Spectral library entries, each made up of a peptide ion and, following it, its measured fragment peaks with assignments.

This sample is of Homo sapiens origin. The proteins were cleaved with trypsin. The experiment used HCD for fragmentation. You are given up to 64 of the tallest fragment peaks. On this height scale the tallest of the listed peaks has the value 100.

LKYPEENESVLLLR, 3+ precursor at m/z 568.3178
102.055 19 Imm-E
110.072 5
120.081 7
129.102 100
136.075 31 Imm-Y
147.113 5
157.097 10
158.092 4 y1-NH3
159.092 10
159.112 9 internal SV-CO
175.119 39 y1
185.164 4 internal VL-CO
187.108 6 internal SV
197.165 5
199.107 9 internal PE-CO
199.180 10 internal LL-CO
213.159 4 internal VL
215.139 4
226.082 5 internal EN-H2O
227.102 15 internal PE
227.175 8 internal LL
233.127 4 internal YP-CO
242.186 23 b2
244.093 8 internal EN
246.127 9
249.159 6
257.688 4 y4^2
261.122 6 internal YP
271.176 11 y2-NH3
286.139 10
288.203 24 y2
320.160 8
338.177 5
351.132 7
356.145 11 internal PEE
384.261 4 y3-NH3
401.286 46 y3
405.249 16 b3
470.186 9 internal PEEN
471.293 6
514.371 99 y4
519.209 4 internal YPEE
599.229 9 internal PEENE
613.438 41 y5
623.314 19
633.239 4
640.845 5 y11-H2O^2
641.343 7 y11-NH3^2
649.850 8 y11^2
700.470 58 y6
731.383 5 y12^2
736.396 10
760.380 4 b6
762.288 6
829.517 11 y7
830.508 4
831.308 5
849.477 4
862.427 5
874.427 4 b7
879.465 4
943.552 7 y8
1072.577 4
1073.497 4
Confidence: 98%

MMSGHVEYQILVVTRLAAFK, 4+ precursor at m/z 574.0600
110.072 25 Imm-H
120.081 46 Imm-F
129.102 36 y1-H2O
130.087 27 y1-NH3
136.076 29 Imm-Y
147.113 40 y1
185.165 6
199.180 6
201.124 6
202.082 45
227.176 7
229.118 7
257.599 40
271.596 70
292.130 30
294.181 18 y2
307.133 8
315.167 13
321.129 30
365.217 15 y3
371.655 19
379.013 7
385.651 100
403.161 6
405.126 13
453.280 7 y8^2
467.183 32
475.694 22
486.160 6
502.816 25 y9^2
514.146 24
515.157 6
517.213 7
531.211 85
537.806 14
542.187 74
555.817 15
556.803 20
559.357 51 y10^2
569.056 6
569.302 16
569.553 16 parent-H2O^4
581.965 7
587.751 40
615.902 40 y11^2
644.297 13
677.723 12 y18^3
679.927 30 y12^2
734.446 35
742.272 16
746.383 6
761.462 40 y13^2
806.490 17 y7
817.973 13
824.536 15
825.974 26 y14^2
833.514 41
858.520 6
905.557 33 y8
946.596 18
1000.523 7 b18^2
1004.628 34 y9
1117.704 23 y10
1230.774 8 y11
Confidence: 99%

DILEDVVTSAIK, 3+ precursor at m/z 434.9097
102.055 4 Imm-E
103.799 3
129.102 17 y1-H2O
130.086 8 y1-NH3
147.112 24 y1
150.450 3
156.102 6
157.134 5
171.076 12
183.114 5
201.123 100 a2
201.141 6
209.165 14
210.149 12
210.950 6
215.103 4 internal DV
215.139 17 internal LE-CO
226.191 7
228.160 4
229.119 37 b2
242.113 21 internal TSA-H2O
243.135 27 internal LE
245.076 5 internal ED
260.125 24 internal TSA
260.197 15 y2
270.145 4
274.205 4
283.166 4
331.234 8 y3
336.228 14
342.202 14 b3
358.160 52 internal LED
418.264 24 y4
471.245 7 b4
500.834 3
500.912 4
501.298 4 y5-H2O
519.314 69 y5
539.197 4
566.870 4
572.260 4
586.273 15 b5
587.362 4
618.383 32 y6
750.378 4
802.214 4
832.473 13 y8
962.521 5
981.671 7
1186.112 4
Confidence: 99%

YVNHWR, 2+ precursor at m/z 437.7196
110.072 35 Imm-H
110.589 2
111.856 3
120.081 12
129.102 19
133.043 5
136.075 100 Imm-Y
143.118 2
147.112 4
158.092 4 y1-NH3
166.061 3
167.081 3
175.119 25 y1
185.164 2
193.133 11
195.615 2
211.143 3
212.947 5
235.120 5
235.143 50 a2
249.158 4
252.109 5 internal NH
263.138 9 b2
306.654 8 y4^2
335.150 9
347.671 3 y5-NH3^2
356.188 4 y5^2
361.197 14 y2
428.748 3
498.257 12 y3
550.247 19
574.327 4
575.463 2
578.256 3
592.289 4
595.273 12 y4-NH3
599.322 4
612.300 68 y4
624.767 2
637.340 16
642.453 3
647.291 5
657.702 2
694.335 3 y5-NH3
711.362 16 y5
801.355 3
Confidence: 98%

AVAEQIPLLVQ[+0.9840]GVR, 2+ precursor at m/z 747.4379
129.102 1
143.118 9 a2
171.113 12 b2
173.092 3 internal AE-CO
175.118 4 y1
183.149 2 internal IP-CO
197.129 1
201.087 9 internal AE
211.145 1 internal IP
214.155 1 a3
218.114 1
229.117 2 internal VQ[+0.9840]
239.175 1
240.098 3 internal EQ-H2O
242.149 10 b3
256.202 1
258.108 6 internal EQ
274.212 1
284.198 1
308.162 1
311.136 1 internal AEQ-H2O
324.228 2 internal IPL
329.145 16 internal AEQ
331.209 7 y3
343.197 3 a4
353.182 2 b4-H2O
360.158 4
367.198 1
371.192 7 b4
387.297 1
388.218 3
400.180 2
428.215 2 internal VAEQ
441.775 2 y8^2
442.228 3 internal AEQI
454.231 1
460.251 3 y4
466.266 1
471.258 2 a5
473.243 2
482.226 1 b5-NH3
499.251 6 b5
513.265 3
552.342 1 internal PLLVQ[+0.9840]
559.317 3 y5
572.262 2
609.364 1 internal PLLVQ[+0.9840]G
612.335 3 b6
672.404 3 y6
685.349 1
756.389 2
766.711 1
785.495 2 y7
827.421 3
865.514 2 y8-NH3
881.550 3
882.432 4
882.467 4
882.539 100 y8
995.625 16 y9
1106.671 1
1123.682 12 y10
1252.722 6 y11
1323.762 6 y12
Confidence: 99%

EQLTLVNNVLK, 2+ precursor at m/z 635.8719
102.055 25 a1
103.039 37
104.053 18
110.071 10
116.071 10
120.081 17
129.066 60
129.102 51 y1-H2O
130.086 22 y1-NH3
133.086 23
136.076 23
141.102 15
147.076 22
147.113 40 y1
155.070 26
169.097 24
175.120 17
187.144 36 internal LT-CO
197.128 18 internal LT-H2O
212.102 17
214.117 8 internal VN
215.139 36 internal LT
223.070 16
226.118 15
229.093 11 internal NN
229.118 9
233.095 20
240.097 100 b2-H2O
241.081 17 b2-NH3
243.134 8
247.074 14
258.108 65 b2
260.196 22 y2
261.091 24
325.186 12
328.161 26 internal VNN
353.181 27 b3-H2O
355.160 14
374.174 17
419.190 8
427.231 15 internal VNNV
436.219 50
437.205 13
441.245 14 internal LVNN
454.227 32 b4-H2O
462.784 10
473.308 11 y4
540.315 12
549.306 17
587.350 50 y5
624.334 8
632.305 37
641.356 10
686.417 95 y6
689.376 10
733.351 22
773.424 15
799.503 69 y7
837.517 8
896.417 21
900.549 87 y8
924.562 18
969.449 10
1013.634 58 y9
Confidence: 99%